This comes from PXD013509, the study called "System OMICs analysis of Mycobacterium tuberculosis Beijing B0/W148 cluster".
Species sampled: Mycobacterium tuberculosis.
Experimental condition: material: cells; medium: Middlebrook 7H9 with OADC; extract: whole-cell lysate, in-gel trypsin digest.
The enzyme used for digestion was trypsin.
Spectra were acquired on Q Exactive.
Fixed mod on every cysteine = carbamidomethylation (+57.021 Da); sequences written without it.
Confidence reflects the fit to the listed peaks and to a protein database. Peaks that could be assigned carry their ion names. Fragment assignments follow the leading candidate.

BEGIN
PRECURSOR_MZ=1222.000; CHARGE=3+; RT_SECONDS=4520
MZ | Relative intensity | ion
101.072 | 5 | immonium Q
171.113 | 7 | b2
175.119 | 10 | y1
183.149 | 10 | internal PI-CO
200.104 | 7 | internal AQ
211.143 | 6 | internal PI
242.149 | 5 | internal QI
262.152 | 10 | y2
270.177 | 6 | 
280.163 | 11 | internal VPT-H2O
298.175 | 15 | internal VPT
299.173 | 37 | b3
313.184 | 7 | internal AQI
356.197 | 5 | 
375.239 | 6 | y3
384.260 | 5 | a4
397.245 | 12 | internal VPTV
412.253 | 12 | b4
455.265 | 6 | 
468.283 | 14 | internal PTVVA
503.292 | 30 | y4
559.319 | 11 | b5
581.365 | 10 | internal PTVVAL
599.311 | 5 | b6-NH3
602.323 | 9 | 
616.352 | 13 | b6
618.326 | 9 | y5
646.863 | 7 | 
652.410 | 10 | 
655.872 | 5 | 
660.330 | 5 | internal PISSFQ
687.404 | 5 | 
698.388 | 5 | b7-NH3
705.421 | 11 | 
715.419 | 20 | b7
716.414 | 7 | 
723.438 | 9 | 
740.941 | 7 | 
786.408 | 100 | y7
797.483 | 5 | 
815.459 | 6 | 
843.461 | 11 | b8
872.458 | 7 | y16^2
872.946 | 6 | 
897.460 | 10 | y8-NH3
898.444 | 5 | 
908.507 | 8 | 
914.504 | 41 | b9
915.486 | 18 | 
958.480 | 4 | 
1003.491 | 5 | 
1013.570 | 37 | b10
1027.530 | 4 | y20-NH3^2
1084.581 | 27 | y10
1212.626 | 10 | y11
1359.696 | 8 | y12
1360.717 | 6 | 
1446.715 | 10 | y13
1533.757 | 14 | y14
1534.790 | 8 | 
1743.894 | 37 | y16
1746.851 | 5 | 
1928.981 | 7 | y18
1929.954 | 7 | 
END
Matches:
#1 VAQIFGVQAVPTVVALAAGQPISSFQGLQPADQLSR, very high
Modified residues: none | Theoretical neutral mass: 3662.9784 Da | Matched intensity: 78% | Bond coverage: 22 of 35 | Observed mass: 3662.978 Da | Order taken from the database: V1-A2, P11-A18, G19-Q20, P21-I22, G27-Q29, P30-A31